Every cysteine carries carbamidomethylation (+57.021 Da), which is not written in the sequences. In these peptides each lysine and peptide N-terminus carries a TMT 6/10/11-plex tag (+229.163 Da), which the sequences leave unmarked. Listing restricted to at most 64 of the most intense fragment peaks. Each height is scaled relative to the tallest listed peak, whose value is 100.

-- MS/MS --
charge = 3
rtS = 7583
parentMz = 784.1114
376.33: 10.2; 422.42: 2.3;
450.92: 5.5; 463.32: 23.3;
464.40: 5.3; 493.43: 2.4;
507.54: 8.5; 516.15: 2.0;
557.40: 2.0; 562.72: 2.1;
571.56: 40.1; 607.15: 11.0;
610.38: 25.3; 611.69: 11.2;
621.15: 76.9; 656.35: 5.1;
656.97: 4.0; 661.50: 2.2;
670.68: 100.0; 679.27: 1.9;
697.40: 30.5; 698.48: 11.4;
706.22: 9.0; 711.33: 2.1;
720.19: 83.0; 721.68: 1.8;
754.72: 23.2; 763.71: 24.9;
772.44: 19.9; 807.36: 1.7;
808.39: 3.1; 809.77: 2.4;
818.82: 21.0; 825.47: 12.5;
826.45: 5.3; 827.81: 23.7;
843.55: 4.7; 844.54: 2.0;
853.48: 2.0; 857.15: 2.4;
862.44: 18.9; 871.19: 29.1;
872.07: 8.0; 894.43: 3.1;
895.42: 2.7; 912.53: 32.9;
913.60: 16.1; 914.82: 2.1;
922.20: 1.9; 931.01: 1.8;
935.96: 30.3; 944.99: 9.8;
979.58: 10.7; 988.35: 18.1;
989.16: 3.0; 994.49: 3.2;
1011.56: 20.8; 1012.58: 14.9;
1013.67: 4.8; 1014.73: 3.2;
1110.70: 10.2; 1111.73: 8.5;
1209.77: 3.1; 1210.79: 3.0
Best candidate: LFTDHGLQVVVSQSFSK
Confidence: 0.99
Other candidates: none in contention
Mods: only the fixed ones | Bond coverage: 12 of 16 | Protein match: Aspartate aminotransferase (PAPYR_930, A0ABQ8UXL7) | Residues: 243-259 | Precursor neutral mass: 2349.312 Da | Residues the ladder does not order: L1-H5
Fragment ions:
376.33: y1
463.32: y2
610.38: y3
697.40: y4
825.47: y5
912.53: y6
1011.56: y7
1110.70: y8
1209.77: y9
843.55: b5
422.42: b5^2+
450.92: b6^2+
507.54: b7^2+
571.56: b8^2+
670.68: b10^2+
720.19: b11^2+
763.71: b12^2+
827.81: b13^2+
871.19: b14^2+
944.99: b15^2+
988.35: b16^2+
808.39: y5-NH3
894.43: y6-H2O
994.49: y7-NH3
621.15: b9^2+ or y15^3+
754.72: y12^2+ or b12-H2O^2+
862.44: b14-NH3^2+ or b14-H2O^2+
935.96: b15-NH3^2+ or b15-H2O^2+
464.40: y2 isotope
698.48: y4 isotope
826.45: y5 isotope
844.54: b5 isotope
913.60: y6 isotope
1012.58: y7 isotope
1111.73: y8 isotope
1210.79: y9 isotope

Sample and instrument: The sample analysed here came from Paratrimastix pyriformis. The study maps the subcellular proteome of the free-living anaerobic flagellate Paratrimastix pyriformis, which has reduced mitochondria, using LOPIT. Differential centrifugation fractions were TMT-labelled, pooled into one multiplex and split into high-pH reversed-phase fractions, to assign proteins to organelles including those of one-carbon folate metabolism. Recorded for this sample: material: cells; tmt channels: differential centrifugation subcellular fractions (LOPIT). enzyme=trypsin. The mass spectrometer used was Orbitrap Fusion, with CID as the fragmentation method. Low-resolution MS/MS; allow 0.5 m/z on fragment masses.